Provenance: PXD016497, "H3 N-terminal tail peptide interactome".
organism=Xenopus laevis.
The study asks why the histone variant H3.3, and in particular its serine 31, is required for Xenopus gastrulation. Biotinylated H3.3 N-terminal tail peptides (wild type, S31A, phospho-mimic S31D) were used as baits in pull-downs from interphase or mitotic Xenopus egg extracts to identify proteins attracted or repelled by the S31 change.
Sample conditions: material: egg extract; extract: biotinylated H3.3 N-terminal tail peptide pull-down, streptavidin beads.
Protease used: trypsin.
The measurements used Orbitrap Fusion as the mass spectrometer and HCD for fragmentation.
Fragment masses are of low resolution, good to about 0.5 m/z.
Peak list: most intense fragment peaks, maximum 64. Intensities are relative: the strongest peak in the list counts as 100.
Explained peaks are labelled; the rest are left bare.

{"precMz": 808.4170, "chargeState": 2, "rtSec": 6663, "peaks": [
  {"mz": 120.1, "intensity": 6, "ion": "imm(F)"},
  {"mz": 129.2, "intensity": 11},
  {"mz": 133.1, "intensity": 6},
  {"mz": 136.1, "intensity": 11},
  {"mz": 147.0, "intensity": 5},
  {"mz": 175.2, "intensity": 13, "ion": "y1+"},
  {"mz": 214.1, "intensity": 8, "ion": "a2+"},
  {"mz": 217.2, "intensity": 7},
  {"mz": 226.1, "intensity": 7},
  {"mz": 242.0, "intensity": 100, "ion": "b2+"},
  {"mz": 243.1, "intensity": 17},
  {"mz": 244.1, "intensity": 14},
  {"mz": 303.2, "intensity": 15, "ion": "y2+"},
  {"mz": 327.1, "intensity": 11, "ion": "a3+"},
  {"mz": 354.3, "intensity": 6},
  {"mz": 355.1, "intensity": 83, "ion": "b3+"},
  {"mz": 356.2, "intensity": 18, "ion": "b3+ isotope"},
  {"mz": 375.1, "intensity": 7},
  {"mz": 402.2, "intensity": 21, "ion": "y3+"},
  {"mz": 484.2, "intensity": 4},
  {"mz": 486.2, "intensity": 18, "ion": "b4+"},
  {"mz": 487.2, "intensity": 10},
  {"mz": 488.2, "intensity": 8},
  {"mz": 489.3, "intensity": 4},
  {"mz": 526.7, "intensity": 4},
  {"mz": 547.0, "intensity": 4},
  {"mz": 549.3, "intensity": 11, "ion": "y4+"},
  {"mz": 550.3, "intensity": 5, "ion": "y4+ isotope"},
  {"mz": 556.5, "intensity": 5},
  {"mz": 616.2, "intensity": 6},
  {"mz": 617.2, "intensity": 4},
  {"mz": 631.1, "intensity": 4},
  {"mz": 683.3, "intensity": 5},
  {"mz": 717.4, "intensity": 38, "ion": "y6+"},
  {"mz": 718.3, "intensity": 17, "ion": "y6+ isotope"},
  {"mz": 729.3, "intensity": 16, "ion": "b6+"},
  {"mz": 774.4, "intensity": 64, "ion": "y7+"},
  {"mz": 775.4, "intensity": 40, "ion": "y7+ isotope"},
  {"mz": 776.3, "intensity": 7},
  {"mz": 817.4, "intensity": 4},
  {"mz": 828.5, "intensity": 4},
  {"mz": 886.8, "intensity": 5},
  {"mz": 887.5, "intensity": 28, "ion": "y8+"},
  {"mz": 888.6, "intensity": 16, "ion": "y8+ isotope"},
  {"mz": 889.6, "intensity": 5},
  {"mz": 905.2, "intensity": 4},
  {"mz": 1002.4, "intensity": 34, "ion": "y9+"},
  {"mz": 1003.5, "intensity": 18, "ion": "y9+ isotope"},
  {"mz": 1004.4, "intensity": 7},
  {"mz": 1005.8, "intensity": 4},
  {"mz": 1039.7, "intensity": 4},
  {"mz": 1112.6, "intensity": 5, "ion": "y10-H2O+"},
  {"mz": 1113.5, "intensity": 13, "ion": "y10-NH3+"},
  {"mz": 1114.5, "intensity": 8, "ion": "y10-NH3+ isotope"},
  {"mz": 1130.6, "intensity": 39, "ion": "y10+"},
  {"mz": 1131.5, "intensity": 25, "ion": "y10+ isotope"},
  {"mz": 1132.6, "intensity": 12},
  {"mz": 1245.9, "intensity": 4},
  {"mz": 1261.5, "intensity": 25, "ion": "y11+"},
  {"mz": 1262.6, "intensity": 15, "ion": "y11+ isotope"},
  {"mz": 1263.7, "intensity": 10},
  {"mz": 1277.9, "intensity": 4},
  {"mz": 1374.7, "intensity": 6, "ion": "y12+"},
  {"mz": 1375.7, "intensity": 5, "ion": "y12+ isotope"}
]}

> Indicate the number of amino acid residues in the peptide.
Number of residues: 14.

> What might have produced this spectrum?
1) (+42.01)-AQLMQDLGPAFVQR [0.99]

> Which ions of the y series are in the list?
y1, y2, y3, y4, y6, y7, y8, y9, y10, y11 and y12.

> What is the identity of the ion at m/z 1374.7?
m/z 1374.7, ion y12+, the last 12 residues (LMQDLGPAFVQR), charge 1+.